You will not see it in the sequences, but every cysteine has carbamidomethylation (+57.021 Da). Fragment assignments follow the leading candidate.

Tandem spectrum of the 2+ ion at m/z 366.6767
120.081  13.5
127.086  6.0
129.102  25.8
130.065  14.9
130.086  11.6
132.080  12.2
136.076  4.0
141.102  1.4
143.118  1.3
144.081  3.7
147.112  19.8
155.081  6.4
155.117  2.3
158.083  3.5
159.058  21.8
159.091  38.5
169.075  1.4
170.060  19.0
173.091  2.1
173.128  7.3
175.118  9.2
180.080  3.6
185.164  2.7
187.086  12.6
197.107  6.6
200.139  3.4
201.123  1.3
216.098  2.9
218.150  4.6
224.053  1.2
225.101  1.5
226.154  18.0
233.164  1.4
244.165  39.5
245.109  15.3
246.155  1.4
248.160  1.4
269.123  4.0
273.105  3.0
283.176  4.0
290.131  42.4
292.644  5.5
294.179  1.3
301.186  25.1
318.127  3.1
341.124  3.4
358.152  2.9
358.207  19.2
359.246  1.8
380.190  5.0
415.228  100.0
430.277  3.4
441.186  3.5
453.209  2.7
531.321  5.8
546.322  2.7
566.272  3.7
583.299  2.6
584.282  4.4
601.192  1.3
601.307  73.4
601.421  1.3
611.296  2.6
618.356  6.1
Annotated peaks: 147.112 (y1 +K); 244.165 (y2 +P); 301.186 (y3 +G); 358.207 (y4 +G); 415.228 (y5 +G); 601.307 (y6 +W); 318.127 (b2 +MW); 129.102 (y1-H2O); 130.086 (y1-NH3); 226.154 (y2-H2O); 283.176 (y3-H2O); 584.282 (y6-NH3); 292.644 (y6-NH3++); 290.131 (a2); 127.086 (int(GP-CO)); 155.081 (int(GP)); 269.123 (int(GGGP)); 358.152 (int(WGGG)); 159.091 (immonium W)
Peptide matches: {"MWGGGPK": "almost certain"}
PTMs: none | Formula: C33H49N9O8S | Neutral mass: 731.339 Da | Order taken from the database: none

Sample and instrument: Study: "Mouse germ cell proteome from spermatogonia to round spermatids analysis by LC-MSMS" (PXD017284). The specimen is from Mus musculus. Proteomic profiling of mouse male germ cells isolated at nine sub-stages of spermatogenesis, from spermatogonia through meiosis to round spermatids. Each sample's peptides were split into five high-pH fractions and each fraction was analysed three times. Sample conditions: material: male germ cells; fraction: fraction 4. The proteins had been digested by trypsin. Setup: Q Exactive HF, HCD.